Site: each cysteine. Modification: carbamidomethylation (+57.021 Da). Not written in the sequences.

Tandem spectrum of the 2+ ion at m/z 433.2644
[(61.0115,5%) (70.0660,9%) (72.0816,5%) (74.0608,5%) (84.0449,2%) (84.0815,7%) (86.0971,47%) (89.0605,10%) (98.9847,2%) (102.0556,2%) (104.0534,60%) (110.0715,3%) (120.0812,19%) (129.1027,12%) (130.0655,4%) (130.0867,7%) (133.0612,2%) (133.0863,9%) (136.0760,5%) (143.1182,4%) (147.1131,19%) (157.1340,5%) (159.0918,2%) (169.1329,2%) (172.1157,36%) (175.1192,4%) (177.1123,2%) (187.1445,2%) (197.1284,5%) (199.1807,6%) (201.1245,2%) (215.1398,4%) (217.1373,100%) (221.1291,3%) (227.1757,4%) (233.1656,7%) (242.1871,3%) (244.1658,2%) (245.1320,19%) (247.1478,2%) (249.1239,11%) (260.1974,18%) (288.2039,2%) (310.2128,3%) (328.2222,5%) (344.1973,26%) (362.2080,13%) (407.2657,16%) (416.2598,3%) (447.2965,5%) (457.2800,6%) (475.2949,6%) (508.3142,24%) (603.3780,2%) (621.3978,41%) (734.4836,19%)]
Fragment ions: y1 +K = 147.1131, y2 +I = 260.1974, y3 +F = 407.2657, y4 +T = 508.3142, y5 +I = 621.3978, y6 +L = 734.4836, b2 +ML = 245.1320, y1-H2O = 129.1027, y1-NH3 = 130.0867, y2-H2O = 242.1871, a2 = 217.1373, internal IT-CO = 187.1445, internal IT-H2O = 197.1284, internal LI-CO = 199.1807, internal IT = 215.1398, internal TF-CO = 221.1291, internal LI = 227.1757, internal TF = 249.1239, internal LIT-H2O = 310.2128, internal LIT = 328.2222, internal ITF-H2O = 344.1973, internal ITF = 362.2080, internal LITF = 475.2949, immonium T = 74.0608, immonium K-NH3 = 84.0815, immonium L/I = 86.0971, immonium M = 104.0534, immonium F = 120.0812
Match: MLITFIK (confident)
PTMs: none
Mass error: -0.1 ppm
Intensity explained: 78%
Bond coverage: 6 of 6
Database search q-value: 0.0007
Protein: MOB2 protein (SMACR_04592, A0A8S9A766)
Precursor neutral mass: 864.514 Da
Residues whose order the peaks leave open: none

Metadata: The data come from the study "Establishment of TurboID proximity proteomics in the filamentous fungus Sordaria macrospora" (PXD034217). The analysed material came from Sordaria macrospora. Proteolytic enzyme: trypsin. The instrument was Q Exactive HF. Fragments with a clear isotope pattern were recalculated as singly charged ions.